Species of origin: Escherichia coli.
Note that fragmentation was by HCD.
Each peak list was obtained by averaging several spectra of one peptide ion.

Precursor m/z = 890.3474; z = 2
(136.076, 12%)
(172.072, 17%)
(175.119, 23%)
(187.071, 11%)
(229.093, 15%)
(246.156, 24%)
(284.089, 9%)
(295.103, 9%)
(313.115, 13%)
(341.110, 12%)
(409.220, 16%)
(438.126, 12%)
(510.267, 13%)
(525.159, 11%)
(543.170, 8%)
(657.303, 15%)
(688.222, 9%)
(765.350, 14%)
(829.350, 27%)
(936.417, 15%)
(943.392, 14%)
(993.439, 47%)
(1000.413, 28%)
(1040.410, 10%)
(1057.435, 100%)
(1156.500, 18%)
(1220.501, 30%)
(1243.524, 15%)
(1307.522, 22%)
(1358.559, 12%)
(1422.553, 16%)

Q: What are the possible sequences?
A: GNGEDSYGGNGDM[Oxidation]TYAR [0.99]

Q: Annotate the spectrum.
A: 136.076 = imm Y, 172.072 = b2, 175.119 = y1, 187.071 = int(GE), 229.093 = b3, 246.156 = y2, 341.110 = b4-NH3, 409.220 = y3, 510.267 = y4, 543.170 = b6-NH3, 657.303 = y5, 765.350 = y7-CH4SO, 829.350 = y7, 936.417 = y9-CH4SO, 943.392 = y8, 993.439 = y10-CH4SO, 1000.413 = y9, 1040.410 = y10-NH3, 1057.435 = y10, 1156.500 = y11-CH4SO, 1220.501 = y11, 1243.524 = y12-CH4SO, 1307.522 = y12, 1358.559 = y13-CH4SO, 1422.553 = y13